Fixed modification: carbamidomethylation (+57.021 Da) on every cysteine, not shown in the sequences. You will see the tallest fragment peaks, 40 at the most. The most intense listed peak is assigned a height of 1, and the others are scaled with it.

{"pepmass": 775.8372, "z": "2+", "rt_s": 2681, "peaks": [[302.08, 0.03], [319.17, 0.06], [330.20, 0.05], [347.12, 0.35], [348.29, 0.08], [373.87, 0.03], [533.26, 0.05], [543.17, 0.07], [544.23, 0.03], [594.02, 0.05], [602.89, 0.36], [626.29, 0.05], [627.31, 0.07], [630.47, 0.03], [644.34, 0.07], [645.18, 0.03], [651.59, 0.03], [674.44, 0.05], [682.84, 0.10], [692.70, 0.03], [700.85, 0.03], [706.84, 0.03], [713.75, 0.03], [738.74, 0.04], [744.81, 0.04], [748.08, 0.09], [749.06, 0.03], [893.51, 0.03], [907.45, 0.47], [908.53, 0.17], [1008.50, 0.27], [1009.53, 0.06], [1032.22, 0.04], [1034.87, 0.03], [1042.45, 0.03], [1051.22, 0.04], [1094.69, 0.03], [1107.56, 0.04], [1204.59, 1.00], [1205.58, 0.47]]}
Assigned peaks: 533.26 (y4), 907.45 (y7 +PNY), 1008.50 (y8 +T), 1107.56 (y9 +V), 1204.59 (y10 +P), 602.89 (y10++), 682.84 (y11++ +C), 347.12 (b2 +WC), 543.17 (b4 +PV), 644.34 (b5 +T), 626.29 (b5-H2O), 627.31 (b5-NH3), 319.17 (a2), 544.23 (b4 isotope), 645.18 (b5 isotope), 908.53 (y7 isotope), 1009.53 (y8 isotope), 1205.58 (y10 isotope)
Peptide matches: {"WCPVTPNYDQDR": "99%"}
Chemical formula: C67H95N19O22S | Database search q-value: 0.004

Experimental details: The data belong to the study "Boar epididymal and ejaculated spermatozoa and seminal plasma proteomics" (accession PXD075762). Origin (species): Sus scrofa domesticus. The sample: strain: Pietrain; material: ejaculated spermatozoa; health: mature fertile; fraction: gel band 18; extract: SDS extraction, SDS-PAGE in-gel tryptic digest. Protease used: trypsin. Fragmentation: CID; instrument: LTQ Orbitrap Velos. Fragment tolerance: 0.5 m/z.